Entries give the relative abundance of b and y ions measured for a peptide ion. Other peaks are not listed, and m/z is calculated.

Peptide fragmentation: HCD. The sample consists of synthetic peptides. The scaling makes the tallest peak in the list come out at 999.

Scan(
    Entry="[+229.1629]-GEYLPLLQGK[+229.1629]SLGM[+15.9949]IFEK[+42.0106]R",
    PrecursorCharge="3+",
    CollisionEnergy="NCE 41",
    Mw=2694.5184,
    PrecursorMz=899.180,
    data=[(175.119, 400, "y1"), (287.192, 170, "b1"), (311.171, 30, "y4²⁺"), (345.224, 589, "y2"), (416.234, 799, "b2"), (474.267, 50, "y3"), (579.298, 999, "b3"), (621.336, 70, "y4"), (692.382, 889, "b4"), (734.420, 70, "y5"), (779.474, 50, "b10²⁺"), (789.434, 120, "b5"), (822.990, 30, "b11²⁺"), (879.532, 10, "b12²⁺"), (902.518, 190, "b6"), (908.043, 30, "b13²⁺"), (1015.603, 70, "b7"), (1143.661, 30, "b8")]
)

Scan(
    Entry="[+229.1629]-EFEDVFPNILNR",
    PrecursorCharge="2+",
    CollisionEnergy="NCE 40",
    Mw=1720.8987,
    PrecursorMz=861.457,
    data=[(175.119, 450, "y1"), (289.162, 100, "y2"), (359.213, 629, "b1"), (402.246, 110, "y3"), (506.281, 180, "b2"), (515.330, 70, "y4"), (629.373, 20, "y5"), (635.324, 170, "b3"), (726.426, 300, "y6"), (750.351, 999, "b4"), (849.419, 539, "b5"), (873.494, 170, "y7"), (972.562, 470, "y8"), (996.488, 490, "b6"), (1087.589, 130, "y9"), (1093.540, 10, "b7"), (1207.583, 120, "b8"), (1216.632, 80, "y10"), (1320.667, 30, "b9"), (1363.700, 170, "y11"), (1547.794, 50, "b11")]
)

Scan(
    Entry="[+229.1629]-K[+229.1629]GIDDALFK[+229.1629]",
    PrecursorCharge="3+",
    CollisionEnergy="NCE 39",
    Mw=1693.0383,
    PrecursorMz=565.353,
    data=[(294.218, 40, "b1²⁺"), (322.728, 70, "b2²⁺"), (376.276, 280, "y1"), (379.270, 90, "b3²⁺"), (436.784, 579, "b4²⁺"), (494.297, 999, "b5²⁺"), (523.344, 300, "y2"), (529.816, 320, "b6²⁺"), (586.358, 190, "b7²⁺"), (587.428, 10, "b1"), (636.428, 100, "y3"), (644.450, 10, "b2"), (659.892, 60, "b8²⁺"), (707.465, 210, "y4"), (822.492, 110, "y5"), (872.561, 20, "b4"), (937.519, 40, "y6"), (987.588, 40, "b5"), (1058.625, 30, "b6"), (1107.625, 20, "y8"), (1171.709, 30, "b7")]
)